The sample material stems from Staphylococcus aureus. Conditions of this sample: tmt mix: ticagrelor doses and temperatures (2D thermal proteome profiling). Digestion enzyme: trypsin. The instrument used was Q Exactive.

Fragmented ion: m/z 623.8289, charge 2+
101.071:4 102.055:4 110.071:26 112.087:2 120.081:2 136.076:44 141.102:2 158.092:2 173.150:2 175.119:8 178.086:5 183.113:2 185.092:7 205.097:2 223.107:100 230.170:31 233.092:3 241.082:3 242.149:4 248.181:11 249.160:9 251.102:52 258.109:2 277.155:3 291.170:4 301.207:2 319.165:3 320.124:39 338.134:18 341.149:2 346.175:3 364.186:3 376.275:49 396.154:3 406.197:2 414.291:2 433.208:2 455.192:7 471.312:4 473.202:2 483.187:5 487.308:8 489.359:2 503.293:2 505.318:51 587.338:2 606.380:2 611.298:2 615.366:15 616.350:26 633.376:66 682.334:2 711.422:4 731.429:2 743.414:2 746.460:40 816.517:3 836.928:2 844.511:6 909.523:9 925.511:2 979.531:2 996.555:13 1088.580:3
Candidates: {"SYSYLQEK[TMT6plex]": "99%"}
Chemical formula: C54[13C]4H88N11[15N]O18
Calculated monoisotopic mass: 1245.6444 Da
Precursor error: -0.9 ppm
Share of listed intensity explained: 81%
Protein: Small ribosomal subunit protein bS1 (rpsA, Q99U14)
Species: Staphylococcus aureus
Residues the ladder does not order: S1-Y2
Fragment annotation:
101.071 4 immonium Q
102.055 4 immonium E
110.071 26 ?
112.087 2 ?
120.081 2 ?
136.076 44 immonium Y
141.102 2 ?
158.092 2 ?
173.150 2 ?
175.119 8 ?
178.086 5 ?
183.113 2 ?
185.092 7 ?
205.097 2 ?
223.107 100 a2
230.170 31 tag ion
233.092 3 b2-H2O
241.082 3 ?
242.149 4 LQ internal
248.181 11 ?
249.160 9 YL-CO internal
251.102 52 b2
258.109 2 QE internal
277.155 3 YL internal
291.170 4 ?
301.207 2 ?
319.165 3 ?
320.124 39 b3-H2O
338.134 18 b3
341.149 2 ?
346.175 3 SYL-H2O internal
364.186 3 SYL internal
376.275 49 y1
396.154 3 ?
406.197 2 ?
414.291 2 ?
433.208 2 ?
455.192 7 ?
471.312 4 ?
473.202 2 ?
483.187 5 b4-H2O
487.308 8 y2-H2O
489.359 2 ?
503.293 2 ?
505.318 51 y2
587.338 2 ?
606.380 2 ?
611.298 2 ?
615.366 15 y3-H2O
616.350 26 y3-NH3
633.376 66 y3
682.334 2 ?
711.422 4 ?
731.429 2 ?
743.414 2 ?
746.460 40 y4
816.517 3 ?
836.928 2 ?
844.511 6 ?
909.523 9 y5
925.511 2 ?
979.531 2 y6-NH3
996.555 13 y6
1088.580 3 ?